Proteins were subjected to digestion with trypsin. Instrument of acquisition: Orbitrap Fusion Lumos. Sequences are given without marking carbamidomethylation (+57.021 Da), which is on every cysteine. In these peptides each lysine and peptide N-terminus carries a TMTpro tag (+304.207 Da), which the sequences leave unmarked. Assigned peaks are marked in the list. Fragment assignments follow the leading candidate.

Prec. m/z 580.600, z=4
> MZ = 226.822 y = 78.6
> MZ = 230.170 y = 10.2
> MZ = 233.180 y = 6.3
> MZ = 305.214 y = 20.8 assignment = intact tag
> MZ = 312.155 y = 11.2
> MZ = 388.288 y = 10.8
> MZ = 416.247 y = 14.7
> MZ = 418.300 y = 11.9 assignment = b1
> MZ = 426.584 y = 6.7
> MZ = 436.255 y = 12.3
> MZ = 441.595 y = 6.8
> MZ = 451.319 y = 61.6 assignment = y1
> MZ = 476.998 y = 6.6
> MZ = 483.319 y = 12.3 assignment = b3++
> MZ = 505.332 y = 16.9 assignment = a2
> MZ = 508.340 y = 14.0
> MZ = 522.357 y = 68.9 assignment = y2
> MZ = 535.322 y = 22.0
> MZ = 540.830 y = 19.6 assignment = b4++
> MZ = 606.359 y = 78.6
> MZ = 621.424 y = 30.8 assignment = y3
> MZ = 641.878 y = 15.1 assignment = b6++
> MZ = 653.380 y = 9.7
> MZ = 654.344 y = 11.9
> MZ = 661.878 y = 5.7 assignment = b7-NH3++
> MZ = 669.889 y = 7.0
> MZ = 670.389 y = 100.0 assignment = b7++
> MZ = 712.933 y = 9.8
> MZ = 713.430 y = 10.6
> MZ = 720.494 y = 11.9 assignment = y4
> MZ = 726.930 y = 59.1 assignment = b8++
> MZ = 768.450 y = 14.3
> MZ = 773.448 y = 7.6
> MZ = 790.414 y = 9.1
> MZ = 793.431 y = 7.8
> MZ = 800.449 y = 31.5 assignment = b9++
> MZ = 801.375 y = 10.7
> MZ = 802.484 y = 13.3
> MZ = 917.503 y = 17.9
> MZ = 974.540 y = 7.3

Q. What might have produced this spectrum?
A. LDKDTTGLM(+15.99)VVAK
ID confidence: 0.99
Other contenders: none in contention

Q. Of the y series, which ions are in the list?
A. y1, y2, y3 and y4.